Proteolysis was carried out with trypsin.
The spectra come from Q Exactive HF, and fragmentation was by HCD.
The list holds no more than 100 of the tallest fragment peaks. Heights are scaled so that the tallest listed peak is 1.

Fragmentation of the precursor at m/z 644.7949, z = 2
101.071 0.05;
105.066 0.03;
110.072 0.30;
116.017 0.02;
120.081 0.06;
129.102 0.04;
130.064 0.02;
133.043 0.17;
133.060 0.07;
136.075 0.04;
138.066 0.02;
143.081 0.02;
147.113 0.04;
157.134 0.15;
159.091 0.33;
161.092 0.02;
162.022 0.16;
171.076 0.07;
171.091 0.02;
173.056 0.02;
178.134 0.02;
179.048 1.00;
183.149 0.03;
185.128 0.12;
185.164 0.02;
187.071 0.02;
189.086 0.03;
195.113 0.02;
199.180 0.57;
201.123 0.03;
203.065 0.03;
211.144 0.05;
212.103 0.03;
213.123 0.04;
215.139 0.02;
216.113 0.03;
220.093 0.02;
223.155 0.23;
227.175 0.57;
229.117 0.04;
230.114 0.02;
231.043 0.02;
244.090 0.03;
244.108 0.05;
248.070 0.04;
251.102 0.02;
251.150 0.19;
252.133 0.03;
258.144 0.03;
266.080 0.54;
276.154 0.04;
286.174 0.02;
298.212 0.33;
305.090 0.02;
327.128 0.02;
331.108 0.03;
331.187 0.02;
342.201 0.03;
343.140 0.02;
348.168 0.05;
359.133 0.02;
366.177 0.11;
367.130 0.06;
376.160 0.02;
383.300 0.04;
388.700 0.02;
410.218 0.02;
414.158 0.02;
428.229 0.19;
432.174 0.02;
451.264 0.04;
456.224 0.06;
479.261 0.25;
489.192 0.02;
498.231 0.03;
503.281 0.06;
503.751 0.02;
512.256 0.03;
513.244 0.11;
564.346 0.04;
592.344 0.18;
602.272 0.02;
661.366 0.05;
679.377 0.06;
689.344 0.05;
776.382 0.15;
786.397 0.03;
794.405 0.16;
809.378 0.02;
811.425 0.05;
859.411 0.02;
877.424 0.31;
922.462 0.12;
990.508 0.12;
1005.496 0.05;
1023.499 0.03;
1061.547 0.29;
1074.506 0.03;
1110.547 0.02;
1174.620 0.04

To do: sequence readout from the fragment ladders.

At charge 2+, a precursor m/z of 644.7949 gives a neutral mass of 1287.575 Da.

Stepping through the y ions from the C-terminus, beginning from water plus a proton (19.018):
y1 179.048: +160.030 = C(+57.02)
y2 266.080: +87.032 = S
y3 367.130: +101.050 = T
Spacing between the final y ion and MH+: 921.45 = an unassigned stretch

The b-ion series, read from the N-terminus, with a start of 1.007 (one proton):
b2 251.150: +250.143 = a gap (could be H + L/I, in either order)
b3 366.177: +115.027 = D
b4 479.261: +113.084 = L/I
b5 592.344: +113.083 = L/I
b6 679.377: +87.033 = S
b7 794.405: +115.028 = D
b8 922.462: +128.057 = Q
b10 1110.547: +188.085 = a gap (could be S + T, in either order)
MH+ less water exceeds the last b ion by 160.02, corresponding to C(+57.02)

Result: (250.143 Da)DLLSDQTSC(cam), incomplete where a mass is shown. L is written for L/I.

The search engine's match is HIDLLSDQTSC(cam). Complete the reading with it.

250.143 = HI (calculated 250.143)
The whole peptide comes to 1287.577 Da, against 1287.575 measured.

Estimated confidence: 99%
Labelled peaks:
y1+	179.048
y2+	266.080
y3+	367.130
b2+	251.150
b3+	366.177
b4+	479.261
b5+	592.344
b6+	679.377
b7+	794.405
b8+	922.462
b9++	512.256
b10+	1110.547
y2-H2O+	248.070
b3-H2O+	348.168
b6-H2O+	661.366
b6-H2O++	331.187
b7-H2O++	388.700
b9-H2O+	1005.496
a2+	223.155
a4+	451.264
a5+	564.346
internal TS-CO	161.092
internal TS-H2O	171.076
internal TS	189.086
internal LL-CO	199.180
internal LS	201.123
internal SD	203.065
internal QT-H2O	212.103
internal LL	227.175
internal ID	229.117
internal QT	230.114
internal IDL	342.201
internal SDQT	432.174
immonium Q	101.071
immonium H	110.072
immonium C(cam)	133.043